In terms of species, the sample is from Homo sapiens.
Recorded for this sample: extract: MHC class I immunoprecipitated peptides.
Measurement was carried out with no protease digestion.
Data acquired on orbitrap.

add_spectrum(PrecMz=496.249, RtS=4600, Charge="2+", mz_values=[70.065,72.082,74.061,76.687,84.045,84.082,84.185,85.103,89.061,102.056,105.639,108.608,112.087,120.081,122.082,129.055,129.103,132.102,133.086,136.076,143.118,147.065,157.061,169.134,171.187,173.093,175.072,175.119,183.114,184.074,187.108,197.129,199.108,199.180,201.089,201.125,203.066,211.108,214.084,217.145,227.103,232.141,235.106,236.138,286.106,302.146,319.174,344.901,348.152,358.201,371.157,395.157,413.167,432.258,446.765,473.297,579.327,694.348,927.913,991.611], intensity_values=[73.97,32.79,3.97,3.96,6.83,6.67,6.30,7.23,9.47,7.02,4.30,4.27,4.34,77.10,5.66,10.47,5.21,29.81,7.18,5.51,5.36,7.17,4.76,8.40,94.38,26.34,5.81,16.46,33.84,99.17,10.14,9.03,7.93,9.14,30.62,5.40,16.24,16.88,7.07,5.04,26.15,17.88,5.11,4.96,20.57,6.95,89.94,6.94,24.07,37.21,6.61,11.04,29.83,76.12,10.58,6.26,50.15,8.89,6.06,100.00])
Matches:
  (-17.03)-QVSDFLSGR [secure]
Modifications: cyclisation to pyroglutamate on the N-terminus | Chemical formula: C43H66N12O15 | Calculated mass: 990.4771 Da | Matched intensity: 38% | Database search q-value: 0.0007 | Protein match: Midnolin (MIDN, Q504T8) | Position in protein: 128-136 | Species: Homo sapiens | Measured neutral mass: 990.483 Da
What each peak is: 72.082: V immonium, 84.045: a1, 112.087: R-NH3 immonium, 120.081: F immonium, 175.119: y1, 183.114: a2, 211.108: b2, 232.141: y2, 302.146: y3-NH3, 319.174: y3, 395.157: b4-H2O, 413.167: b4, 432.258: y4, 579.327: y5, 694.348: y6